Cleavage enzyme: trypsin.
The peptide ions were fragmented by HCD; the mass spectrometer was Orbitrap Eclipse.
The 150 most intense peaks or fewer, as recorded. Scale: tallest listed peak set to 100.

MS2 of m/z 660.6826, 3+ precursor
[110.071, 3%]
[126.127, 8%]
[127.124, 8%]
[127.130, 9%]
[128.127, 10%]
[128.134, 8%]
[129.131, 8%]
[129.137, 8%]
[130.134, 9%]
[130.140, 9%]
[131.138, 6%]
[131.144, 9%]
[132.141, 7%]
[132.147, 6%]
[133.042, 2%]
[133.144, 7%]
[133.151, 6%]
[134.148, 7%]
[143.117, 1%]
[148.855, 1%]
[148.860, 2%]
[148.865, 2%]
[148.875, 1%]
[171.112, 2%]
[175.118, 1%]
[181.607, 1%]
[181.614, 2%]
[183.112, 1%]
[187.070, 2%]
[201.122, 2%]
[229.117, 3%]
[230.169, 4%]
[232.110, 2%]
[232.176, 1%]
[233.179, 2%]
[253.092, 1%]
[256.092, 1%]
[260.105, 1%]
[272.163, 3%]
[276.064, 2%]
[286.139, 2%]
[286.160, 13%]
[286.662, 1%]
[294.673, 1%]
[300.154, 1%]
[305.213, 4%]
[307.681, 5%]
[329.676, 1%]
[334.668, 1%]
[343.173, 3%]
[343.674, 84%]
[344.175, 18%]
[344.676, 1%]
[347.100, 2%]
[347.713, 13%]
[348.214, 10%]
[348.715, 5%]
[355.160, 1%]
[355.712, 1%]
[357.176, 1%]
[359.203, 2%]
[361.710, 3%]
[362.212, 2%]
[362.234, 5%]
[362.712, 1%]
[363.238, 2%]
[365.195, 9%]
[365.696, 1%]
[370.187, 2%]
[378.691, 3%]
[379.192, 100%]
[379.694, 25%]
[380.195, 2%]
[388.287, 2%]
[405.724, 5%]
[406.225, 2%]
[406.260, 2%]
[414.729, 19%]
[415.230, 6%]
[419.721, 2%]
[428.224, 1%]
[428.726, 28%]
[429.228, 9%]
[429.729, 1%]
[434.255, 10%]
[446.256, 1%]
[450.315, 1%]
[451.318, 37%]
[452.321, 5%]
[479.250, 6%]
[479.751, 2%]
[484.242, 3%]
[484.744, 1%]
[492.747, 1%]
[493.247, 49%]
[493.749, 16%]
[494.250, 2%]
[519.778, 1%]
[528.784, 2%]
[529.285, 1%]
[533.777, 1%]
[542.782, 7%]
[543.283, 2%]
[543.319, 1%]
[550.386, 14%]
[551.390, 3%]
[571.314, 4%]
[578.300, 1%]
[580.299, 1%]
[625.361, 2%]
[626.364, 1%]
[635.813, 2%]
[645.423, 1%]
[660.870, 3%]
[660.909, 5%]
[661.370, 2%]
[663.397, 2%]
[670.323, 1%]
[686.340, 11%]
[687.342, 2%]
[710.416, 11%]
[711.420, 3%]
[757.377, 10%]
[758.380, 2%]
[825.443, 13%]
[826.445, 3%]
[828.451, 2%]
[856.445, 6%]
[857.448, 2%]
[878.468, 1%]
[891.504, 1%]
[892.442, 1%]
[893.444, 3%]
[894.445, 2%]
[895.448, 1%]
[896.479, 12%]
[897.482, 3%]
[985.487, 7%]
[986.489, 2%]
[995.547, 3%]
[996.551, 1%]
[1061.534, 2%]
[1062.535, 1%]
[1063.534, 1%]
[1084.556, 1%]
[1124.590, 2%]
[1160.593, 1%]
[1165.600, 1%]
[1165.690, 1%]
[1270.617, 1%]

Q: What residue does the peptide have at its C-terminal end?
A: K = lysine.

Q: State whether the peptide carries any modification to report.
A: Yes. Present: a TMTpro tag on the N-terminus, carbamidomethylation on C10 and a TMTpro tag on K12.

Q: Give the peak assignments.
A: b4++ 379.192; b3++ 343.674; b6++ 493.247; y1+ 451.318; b5++ 428.726; b4++ 13C 379.694; b3++ 13C 344.175; b6++ 13C 493.749; y2+ 550.386; y4+ 825.443; b2++ 286.160; y5+ 896.479; y3+ 710.416; b3+ 686.340; b4+ 757.377; b1+ 434.255; reporter ion 128.127; reporter ion 130.140; reporter ion 127.130; b5++ 13C 429.228; reporter ion 131.144; reporter ion 130.134; reporter ion 128.134; reporter ion 129.137; reporter ion 129.131; reporter ion 126.127; reporter ion 127.124; b6+ 985.487; reporter ion 133.144; b7++ 542.782; reporter ion 132.141; reporter ion 134.148; reporter ion 131.138; reporter ion 132.147; reporter ion 133.151; b5+ 856.445; y1+ 13C 452.321; whole tag 305.213; b2+ 571.314; y5+ 13C 897.482; y6+ 995.547; internal VE 229.117; imm. H 110.071; y4+ 13C 826.445; b6-H2O++ 484.242; y3+ 13C 711.420; y2+ 13C 551.390; internal C(cam)V-CO 232.110; b4++ 13C2 380.195; internal ADC(cam) 347.100; b6+ 13C 986.489; b3+ 13C 687.342; b7++ 13C 543.283; a5+ 828.451; b5+ 13C 857.448; b6++ 13C2 494.250; b4+ 13C 758.380; internal DC(cam) 276.064; internal VE-CO 201.122; b9++ 635.813; imm. C(cam) 133.042; y7+ 1124.590; internal DA 187.070; b5-H2O++ 419.721; internal AV 171.112; internal DAV 286.139; a1+ 406.260; b4-H2O++ 370.187; b7+ 1084.556; b3++ 13C2 344.676; b8++ 578.300; b3-H2O++ 334.668; b2++ 13C 286.662; internal AV-CO 143.117; b5++ 13C2 429.729; y6+ 13C 996.551; a2+ 543.319; y3++ 355.712; b6-H2O++ 13C 484.744; b9+ 1270.617; y5-H2O+ 878.468; internal C(cam)V 260.105; internal HD 253.092; b7-H2O++ 533.777; internal AVE 300.154

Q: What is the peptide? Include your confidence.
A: (tmtpro)-EHDAVEVADC(cam)VK(tmtpro)
Estimated probability: 0.99